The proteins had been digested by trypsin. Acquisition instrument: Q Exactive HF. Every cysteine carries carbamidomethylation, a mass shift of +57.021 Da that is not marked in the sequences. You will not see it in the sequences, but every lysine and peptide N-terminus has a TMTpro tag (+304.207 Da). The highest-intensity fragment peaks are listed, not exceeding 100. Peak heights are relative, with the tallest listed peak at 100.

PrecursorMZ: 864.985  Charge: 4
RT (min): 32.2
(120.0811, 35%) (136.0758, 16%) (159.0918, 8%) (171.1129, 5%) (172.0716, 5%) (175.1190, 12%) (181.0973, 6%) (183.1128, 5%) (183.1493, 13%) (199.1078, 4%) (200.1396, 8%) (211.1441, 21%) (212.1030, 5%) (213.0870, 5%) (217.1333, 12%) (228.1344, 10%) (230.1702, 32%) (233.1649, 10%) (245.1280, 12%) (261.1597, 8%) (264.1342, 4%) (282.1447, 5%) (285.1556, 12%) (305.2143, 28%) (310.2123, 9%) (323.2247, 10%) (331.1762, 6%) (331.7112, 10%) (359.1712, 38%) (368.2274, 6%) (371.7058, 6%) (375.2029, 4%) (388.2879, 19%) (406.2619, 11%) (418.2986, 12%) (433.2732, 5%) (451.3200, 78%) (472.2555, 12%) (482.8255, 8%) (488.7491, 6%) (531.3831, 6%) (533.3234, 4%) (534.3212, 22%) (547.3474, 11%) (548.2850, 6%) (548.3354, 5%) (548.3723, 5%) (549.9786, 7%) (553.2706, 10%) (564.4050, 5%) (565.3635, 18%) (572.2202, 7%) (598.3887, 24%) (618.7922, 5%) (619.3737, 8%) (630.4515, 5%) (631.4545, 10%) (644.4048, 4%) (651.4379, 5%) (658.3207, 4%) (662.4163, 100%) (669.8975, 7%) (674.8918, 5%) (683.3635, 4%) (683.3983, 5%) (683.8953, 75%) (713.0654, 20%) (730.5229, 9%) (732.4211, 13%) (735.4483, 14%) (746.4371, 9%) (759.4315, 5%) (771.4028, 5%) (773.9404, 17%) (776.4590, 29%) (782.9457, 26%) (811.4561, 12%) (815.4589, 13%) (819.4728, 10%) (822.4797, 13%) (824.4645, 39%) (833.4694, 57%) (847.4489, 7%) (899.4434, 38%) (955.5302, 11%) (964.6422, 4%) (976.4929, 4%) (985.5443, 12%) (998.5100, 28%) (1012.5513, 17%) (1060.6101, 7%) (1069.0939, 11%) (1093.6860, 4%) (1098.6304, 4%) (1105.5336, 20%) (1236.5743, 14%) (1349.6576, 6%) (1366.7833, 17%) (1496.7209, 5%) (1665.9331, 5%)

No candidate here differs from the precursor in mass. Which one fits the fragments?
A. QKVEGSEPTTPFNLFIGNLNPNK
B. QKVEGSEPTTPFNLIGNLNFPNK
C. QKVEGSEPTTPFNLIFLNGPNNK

QKVEGSEPTTPFNLFIGNLNPNK, listed as A.

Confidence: 99%
Annotated peaks: 120.0811 = imm. F, 171.1129 = int(IG), 172.0716 = int(GN), 181.0973 = int(PT-H2O), 199.1078 = int(PT), 200.1396 = int(NL-CO), 212.1030 = int(NP), 217.1333 = int(PF-CO), 228.1344 = int(NL), 233.1649 = int(LF-CO), 245.1280 = int(PF), 261.1597 = int(LF), 285.1556 = int(IGN), 305.2143 = cleaved tag, 331.7112 = y3++, 359.1712 = int(PFN), 375.2029 = int(FNL), 433.2732 = b1, 451.3200 = y1, 472.2555 = int(PFNL), 482.8255 = b3++, 547.3474 = b4++, 548.3354 = y2-NH3, 565.3635 = y2, 619.3737 = b6++, 644.4048 = y3-H2O, 658.3207 = int(PTTPFN), 662.4163 = y3, 674.8918 = b7-H2O++, 683.8953 = b7++, 732.4211 = b8++, 759.4315 = y4-NH3, 773.9404 = b9-H2O++, 776.4590 = y4, 782.9457 = b9++, 824.4645 = b10-H2O++, 833.4694 = b10++, 955.5302 = b12++, 964.6422 = b3, 1012.5513 = b13++, 1060.6101 = y7, 1069.0939 = b14++, 1093.6860 = b4, 1366.7833 = b7, 1665.9331 = b10
Likely also present: TQPTDEEMLFIYSHFK/3 at m/z 865.45, with 534.3212 = b2, 598.3887 = y2, 735.4483 = y3, 822.4797 = y4, 847.4489 = b5, 976.4929 = b6, 985.5443 = y5, 1098.6304 = y6, 1105.5336 = b7, 1236.5743 = b8, 1349.6576 = b9, 1496.7209 = b10